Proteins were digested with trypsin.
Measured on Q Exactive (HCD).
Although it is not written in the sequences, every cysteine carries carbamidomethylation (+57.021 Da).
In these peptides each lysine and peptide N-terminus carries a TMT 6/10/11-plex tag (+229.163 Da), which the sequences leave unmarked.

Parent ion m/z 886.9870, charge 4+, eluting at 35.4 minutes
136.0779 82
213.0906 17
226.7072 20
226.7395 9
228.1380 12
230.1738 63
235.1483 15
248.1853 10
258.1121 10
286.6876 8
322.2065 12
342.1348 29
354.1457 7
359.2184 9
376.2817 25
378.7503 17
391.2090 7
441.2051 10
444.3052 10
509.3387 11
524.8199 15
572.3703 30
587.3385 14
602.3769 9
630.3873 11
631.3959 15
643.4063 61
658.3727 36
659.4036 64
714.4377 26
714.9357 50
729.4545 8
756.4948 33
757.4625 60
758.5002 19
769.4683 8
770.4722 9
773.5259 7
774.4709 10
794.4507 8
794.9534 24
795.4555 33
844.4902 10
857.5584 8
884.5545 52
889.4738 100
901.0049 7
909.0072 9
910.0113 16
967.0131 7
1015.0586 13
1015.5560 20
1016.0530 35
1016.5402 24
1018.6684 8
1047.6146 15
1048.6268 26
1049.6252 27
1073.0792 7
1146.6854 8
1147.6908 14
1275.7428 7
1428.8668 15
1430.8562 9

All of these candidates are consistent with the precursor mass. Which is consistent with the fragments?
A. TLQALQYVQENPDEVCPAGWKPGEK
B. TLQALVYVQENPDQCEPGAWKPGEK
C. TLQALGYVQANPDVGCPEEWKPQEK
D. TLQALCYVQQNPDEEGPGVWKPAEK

A fits best.

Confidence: confident, 99%
Peak assignments:
y1: 376.2817
y4: 659.4036
y7(2+): 630.3873
y9(2+): 714.4377
y10(2+): 794.4507
b2: 444.3052
b3: 572.3703
b4: 643.4063
b5: 756.4948
b6: 884.5545
b7: 1047.6146
b8: 1146.6854
int. PDE: 342.1348
int. QYV: 391.2090
int. PDEV: 441.2051
int. PAGWK: 769.4683
immonium Y: 136.0779
intact tag: 230.1738